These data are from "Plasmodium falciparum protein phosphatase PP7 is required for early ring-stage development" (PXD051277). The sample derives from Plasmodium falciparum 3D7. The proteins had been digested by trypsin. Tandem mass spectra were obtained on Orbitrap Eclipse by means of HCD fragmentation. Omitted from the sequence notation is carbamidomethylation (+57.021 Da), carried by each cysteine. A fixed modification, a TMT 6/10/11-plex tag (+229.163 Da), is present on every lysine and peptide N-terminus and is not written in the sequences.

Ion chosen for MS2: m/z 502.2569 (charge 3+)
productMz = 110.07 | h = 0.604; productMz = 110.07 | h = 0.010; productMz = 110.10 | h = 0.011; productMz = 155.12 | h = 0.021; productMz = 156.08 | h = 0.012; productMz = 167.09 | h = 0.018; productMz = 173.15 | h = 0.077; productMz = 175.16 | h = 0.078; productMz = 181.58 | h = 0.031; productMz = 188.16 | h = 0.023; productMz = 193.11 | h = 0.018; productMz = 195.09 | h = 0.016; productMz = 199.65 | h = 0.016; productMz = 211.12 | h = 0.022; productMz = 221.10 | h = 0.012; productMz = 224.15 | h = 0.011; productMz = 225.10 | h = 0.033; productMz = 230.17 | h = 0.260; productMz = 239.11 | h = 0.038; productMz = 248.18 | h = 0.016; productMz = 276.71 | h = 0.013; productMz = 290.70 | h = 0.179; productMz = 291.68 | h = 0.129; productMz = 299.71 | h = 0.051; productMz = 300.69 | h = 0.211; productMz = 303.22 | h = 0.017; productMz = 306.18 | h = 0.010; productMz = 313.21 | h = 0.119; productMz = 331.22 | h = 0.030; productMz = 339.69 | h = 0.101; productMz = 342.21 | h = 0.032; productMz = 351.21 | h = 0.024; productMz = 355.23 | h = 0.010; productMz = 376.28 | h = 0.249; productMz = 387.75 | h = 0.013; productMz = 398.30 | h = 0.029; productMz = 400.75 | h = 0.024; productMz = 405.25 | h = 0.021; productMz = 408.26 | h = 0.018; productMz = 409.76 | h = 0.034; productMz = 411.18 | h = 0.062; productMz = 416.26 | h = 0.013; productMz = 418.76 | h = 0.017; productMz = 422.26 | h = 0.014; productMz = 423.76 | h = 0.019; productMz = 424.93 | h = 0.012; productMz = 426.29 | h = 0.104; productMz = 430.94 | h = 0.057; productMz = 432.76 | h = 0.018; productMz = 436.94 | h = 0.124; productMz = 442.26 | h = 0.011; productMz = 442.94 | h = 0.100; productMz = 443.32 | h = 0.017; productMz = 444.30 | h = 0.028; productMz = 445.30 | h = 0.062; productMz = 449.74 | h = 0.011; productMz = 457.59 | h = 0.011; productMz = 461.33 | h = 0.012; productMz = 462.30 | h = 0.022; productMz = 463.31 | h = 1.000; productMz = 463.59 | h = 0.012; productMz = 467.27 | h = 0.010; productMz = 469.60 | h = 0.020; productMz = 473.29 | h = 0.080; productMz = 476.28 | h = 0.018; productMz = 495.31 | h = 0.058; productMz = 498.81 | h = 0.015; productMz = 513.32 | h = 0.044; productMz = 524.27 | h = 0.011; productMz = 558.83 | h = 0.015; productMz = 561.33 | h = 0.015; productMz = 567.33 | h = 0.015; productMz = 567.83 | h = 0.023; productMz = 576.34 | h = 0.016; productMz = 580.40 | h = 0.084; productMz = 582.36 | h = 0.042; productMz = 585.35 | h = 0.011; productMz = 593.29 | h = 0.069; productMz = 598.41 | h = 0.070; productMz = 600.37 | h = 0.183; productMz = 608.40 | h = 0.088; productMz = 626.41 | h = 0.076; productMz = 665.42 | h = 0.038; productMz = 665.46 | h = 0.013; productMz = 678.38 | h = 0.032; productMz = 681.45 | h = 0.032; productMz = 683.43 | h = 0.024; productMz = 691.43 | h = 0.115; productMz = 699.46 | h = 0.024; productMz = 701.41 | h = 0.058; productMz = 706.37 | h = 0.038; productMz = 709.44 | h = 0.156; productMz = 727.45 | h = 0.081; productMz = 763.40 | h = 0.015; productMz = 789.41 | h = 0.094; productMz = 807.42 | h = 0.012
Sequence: T(+79.97)LS(+79.97)LTHSK
Posterior probability: 75%
Could also be: T(+79.97)LSLT(+79.97)HSK (confidence 20%)
The site of the modification is ambiguous.
Protein match: Nucleoside transporter 2 (PF3D7_0824400, Q8IB78) | Location: 370-377 | Species: Plasmodium falciparum | Precursor neutral mass: 1503.749 Da
Ion assignments under the best match: 110.07 imm H | 211.12 TH-CO internal | 221.10 TH-H2O internal | 225.10 HS internal | 230.17 tag ion | 239.11 TH internal | 291.68 y3-H2O++ | 300.69 y3++ | 342.21 y4-H2O++ | 351.21 y4++ | 376.28 y1 | 411.18 b1 | 426.29 b2-H3PO4 | 442.26 y6-H3PO4++ | 445.30 y2-H2O | 463.31 y2 | 469.60 prec-H3PO4+++ | 498.81 y7-H3PO4++ | 524.27 b2 | 582.36 y3-H2O | 593.29 b3-H3PO4 | 600.37 y3 | 701.41 y4 | 706.37 b4-H3PO4 | 807.42 b5-H3PO4